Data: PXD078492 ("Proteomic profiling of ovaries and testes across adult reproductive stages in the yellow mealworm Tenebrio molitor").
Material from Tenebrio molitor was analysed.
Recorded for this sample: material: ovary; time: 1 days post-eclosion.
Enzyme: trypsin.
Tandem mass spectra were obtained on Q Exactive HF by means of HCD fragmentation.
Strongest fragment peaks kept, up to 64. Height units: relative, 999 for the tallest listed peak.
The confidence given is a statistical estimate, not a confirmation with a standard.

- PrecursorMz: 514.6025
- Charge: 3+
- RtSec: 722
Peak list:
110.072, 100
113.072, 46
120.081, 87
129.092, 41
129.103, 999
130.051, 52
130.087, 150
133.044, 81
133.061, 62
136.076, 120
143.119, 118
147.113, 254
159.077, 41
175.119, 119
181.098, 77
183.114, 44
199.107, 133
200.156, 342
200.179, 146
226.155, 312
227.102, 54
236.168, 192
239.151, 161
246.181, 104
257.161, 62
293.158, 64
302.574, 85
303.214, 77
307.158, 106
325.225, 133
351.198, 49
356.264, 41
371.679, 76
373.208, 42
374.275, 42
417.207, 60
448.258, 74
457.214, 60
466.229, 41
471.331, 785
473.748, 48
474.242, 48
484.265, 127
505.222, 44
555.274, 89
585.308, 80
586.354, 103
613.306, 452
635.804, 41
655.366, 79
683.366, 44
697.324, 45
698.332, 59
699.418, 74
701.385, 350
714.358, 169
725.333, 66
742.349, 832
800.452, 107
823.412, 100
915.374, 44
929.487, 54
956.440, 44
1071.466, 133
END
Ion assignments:
129.103,a1
130.087,y1-NH3
147.113,y1
226.155,int. PK
236.168,y4 2+
246.181,y2
307.158,b5 2+
325.225,int. PKV
351.198,y6 2+
356.264,y3-H2O
371.679,b6 2+
374.275,y3
457.214,int. RNGE
471.331,y4
484.265,b4
585.308,a5
586.354,y5
613.306,b5
683.366,y6-H2O
701.385,y6
714.358,a6
725.333,b6-NH3
742.349,b6
800.452,y7
823.412,b7-H2O
929.487,y8
956.440,b8
1071.466,b9
Possible sequences:
1. [Carbamidomethyl]-VRNGEEVDDPKVK 0.40
2. VRNGE[Carbamidomethyl]EVDDPKVK 0.10
Precursor neutral mass: 1540.786 Da